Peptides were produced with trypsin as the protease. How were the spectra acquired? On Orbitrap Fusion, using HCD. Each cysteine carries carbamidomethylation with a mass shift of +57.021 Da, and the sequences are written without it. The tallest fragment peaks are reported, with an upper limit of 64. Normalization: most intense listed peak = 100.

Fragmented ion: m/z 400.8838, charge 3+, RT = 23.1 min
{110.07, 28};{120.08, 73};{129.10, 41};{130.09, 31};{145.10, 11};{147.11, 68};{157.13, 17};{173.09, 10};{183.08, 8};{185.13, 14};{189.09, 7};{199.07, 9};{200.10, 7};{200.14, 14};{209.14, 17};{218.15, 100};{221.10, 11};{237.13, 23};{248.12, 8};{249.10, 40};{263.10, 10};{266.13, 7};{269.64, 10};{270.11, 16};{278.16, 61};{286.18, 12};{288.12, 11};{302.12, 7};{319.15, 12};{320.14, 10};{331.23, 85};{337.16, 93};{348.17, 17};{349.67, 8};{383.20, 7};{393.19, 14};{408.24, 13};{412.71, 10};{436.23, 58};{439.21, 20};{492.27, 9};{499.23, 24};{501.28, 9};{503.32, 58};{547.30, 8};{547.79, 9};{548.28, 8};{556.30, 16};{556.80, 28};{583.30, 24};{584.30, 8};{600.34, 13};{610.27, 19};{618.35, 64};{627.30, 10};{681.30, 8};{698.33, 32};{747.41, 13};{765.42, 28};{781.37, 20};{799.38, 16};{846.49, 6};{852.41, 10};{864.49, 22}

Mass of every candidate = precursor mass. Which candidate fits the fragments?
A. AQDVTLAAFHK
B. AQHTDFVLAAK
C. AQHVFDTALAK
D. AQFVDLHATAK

Chosen: C (AQHVFDTALAK). Matched b and y ions stand at 3 for A, 8 for B, 15 for C and 4 for D.

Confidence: near certain, 99%
What each peak is:
147.11 → y1
218.15 → y2
331.23 → y3
503.32 → y5
618.35 → y6
765.42 → y7
864.49 → y8
501.28 → y9²⁺
200.10 → b2
337.16 → b3
436.23 → b4
583.30 → b5
698.33 → b6
349.67 → b6²⁺
799.38 → b7
129.10 → y1-H2O
130.09 → y1-NH3
200.14 → y2-H2O
600.34 → y6-H2O
747.41 → y7-H2O
492.27 → y9-H2O²⁺
556.30 → y10-H2O²⁺
556.80 → y10-NH3²⁺
183.08 → b2-NH3
319.15 → b3-H2O
320.14 → b3-NH3
681.30 → b6-NH3
781.37 → b7-H2O
852.41 → b8-H2O
408.24 → a4
145.10 → internal-TA-CO
157.13 → internal-AL-CO
173.09 → internal-TA
185.13 → internal-AL
209.14 → internal-HV-CO
237.13 → internal-HV
263.10 → internal-FD
266.13 → internal-QH
270.11 → internal-DTA-H2O
286.18 → internal-TAL
288.12 → internal-DTA
499.23 → internal-HVFD
110.07 → imm H
120.08 → imm F